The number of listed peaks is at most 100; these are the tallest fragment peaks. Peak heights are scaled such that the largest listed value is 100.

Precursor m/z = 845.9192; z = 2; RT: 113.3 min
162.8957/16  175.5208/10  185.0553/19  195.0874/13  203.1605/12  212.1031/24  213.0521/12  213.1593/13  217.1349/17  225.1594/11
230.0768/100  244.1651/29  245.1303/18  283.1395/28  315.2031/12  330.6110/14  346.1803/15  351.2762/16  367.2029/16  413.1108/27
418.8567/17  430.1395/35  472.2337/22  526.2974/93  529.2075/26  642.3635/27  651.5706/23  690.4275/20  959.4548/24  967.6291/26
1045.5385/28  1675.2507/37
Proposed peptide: DNMSVVLVC(+57.02)FPNAPK
Confidence in the match: 90%
Runners-up: none close
Modified residues: carbamidomethylation on C9 | Chemical formula: C74H119N19O22S2 | Bond coverage: 5 of 14 | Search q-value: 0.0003 | Observed mass: 1689.824 Da | Order not fixed by the main ion series: D1-N2, M3-V6, L7-F10, P11-N12, P14-K15
Fragment assignments: 212.1031 internal-PN; 213.0521 b2-NH3; 213.1593 internal-VL; 217.1349 internal-FP-CO; 230.0768 b2; 244.1651 y2; 245.1303 internal-FP; 283.1395 internal-PNA; 315.2031 y3; 430.1395 b4-H2O; 526.2974 y5; 529.2075 b5-H2O; 1045.5385 y9

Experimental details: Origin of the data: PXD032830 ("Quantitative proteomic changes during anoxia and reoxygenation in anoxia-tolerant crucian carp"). The sample: organism: Carassius carassius. Enzyme used for proteolysis: trypsin. Instrument used: Q Exactive.